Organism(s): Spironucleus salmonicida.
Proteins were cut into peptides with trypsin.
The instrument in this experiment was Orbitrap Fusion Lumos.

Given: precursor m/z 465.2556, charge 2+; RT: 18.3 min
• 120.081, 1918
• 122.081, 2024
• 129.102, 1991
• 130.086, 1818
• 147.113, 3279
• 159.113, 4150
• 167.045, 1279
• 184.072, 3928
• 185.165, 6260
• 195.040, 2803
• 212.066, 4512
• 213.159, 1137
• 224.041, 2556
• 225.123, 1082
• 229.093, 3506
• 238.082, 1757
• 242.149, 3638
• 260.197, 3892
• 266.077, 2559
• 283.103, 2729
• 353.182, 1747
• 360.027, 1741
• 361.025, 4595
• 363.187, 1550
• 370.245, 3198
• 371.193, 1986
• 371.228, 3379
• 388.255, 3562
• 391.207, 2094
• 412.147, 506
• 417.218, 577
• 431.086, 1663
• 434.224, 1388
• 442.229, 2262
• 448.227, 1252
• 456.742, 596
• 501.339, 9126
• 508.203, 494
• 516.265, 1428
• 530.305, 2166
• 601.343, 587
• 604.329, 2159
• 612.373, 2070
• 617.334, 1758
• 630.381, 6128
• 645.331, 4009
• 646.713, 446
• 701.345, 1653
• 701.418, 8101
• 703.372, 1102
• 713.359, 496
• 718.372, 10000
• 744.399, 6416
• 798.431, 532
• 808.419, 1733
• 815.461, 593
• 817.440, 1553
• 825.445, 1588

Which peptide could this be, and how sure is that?
NNAEIQIK
Conf.: near certain, 99%
Could also be: n/a

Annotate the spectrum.
501.339 y4 | 701.418 y6 | 630.381 y5 | 212.066 b2-NH3 | 260.197 y2 | 388.255 y3 | 229.093 b2 | 371.228 y3-NH3 | 147.113 y1 | 370.245 y3-H2O | 283.103 b3-NH3 | 442.229 int AEIQ | 612.373 y5-H2O | 129.102 y1-H2O | 371.193 int EIQ | 130.086 y1-NH3 | 353.182 int EIQ-H2O | 456.742 parent-NH3++ | 815.461 y7 | 798.431 y7-NH3 | 412.147 b4-NH3
Apparently also in the isolation window: LVNGLASEK/2 at m/z 465.77, with 213.159 b2 | 363.187 y3 | 434.224 y4 | 604.329 y6 | 718.372 y7 | 817.440 y8